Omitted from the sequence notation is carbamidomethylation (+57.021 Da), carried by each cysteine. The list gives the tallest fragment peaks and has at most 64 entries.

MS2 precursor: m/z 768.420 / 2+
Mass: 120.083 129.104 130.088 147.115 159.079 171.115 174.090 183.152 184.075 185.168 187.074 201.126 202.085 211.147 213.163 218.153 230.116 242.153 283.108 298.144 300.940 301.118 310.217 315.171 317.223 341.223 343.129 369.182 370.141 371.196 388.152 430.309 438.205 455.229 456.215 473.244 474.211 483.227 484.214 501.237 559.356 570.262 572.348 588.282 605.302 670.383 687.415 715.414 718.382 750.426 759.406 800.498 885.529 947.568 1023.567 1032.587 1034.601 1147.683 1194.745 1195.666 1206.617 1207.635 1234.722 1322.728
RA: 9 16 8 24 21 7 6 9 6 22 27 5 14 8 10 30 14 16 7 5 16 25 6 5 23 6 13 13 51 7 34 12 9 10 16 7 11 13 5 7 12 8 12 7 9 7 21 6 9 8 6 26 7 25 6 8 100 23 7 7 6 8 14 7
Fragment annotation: 120.083 -> immonium F, 129.104 -> y1-H2O, 130.088 -> y1-NH3, 147.115 -> y1, 159.079 -> a2, 171.115 -> internal-VA, 185.168 -> internal-IV-CO, 187.074 -> b2, 201.126 -> y2-NH3, 213.163 -> internal-IV, 218.153 -> y2, 242.153 -> internal-LQ, 317.223 -> y3, 371.196 -> internal-LQE, 430.309 -> y4, 484.214 -> b5-H2O, 559.356 -> y5, 670.383 -> y6-NH3, 687.415 -> y6, 759.406 -> prec-H2O++, 800.498 -> y7, 947.568 -> y8, 1034.601 -> y9, 1147.683 -> y10, 1234.722 -> y11
Peptide: DADSLSFLQEIVAK
Confidence: 90%
Competing matches: none
Intensity explained: 53%
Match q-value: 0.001
Source protein: DNA alkylation repair protein (RAK27_09790, A0AAW9K6R6)
Species: Carnobacterium maltaromaticum

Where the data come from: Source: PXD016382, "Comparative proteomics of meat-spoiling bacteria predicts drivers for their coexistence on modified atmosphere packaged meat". Sample details: material: bacterial cells; medium: meat simulation medium; time: exponential growth phase. Digestion: trypsin. These are HCD spectra acquired on Q Exactive HF-X.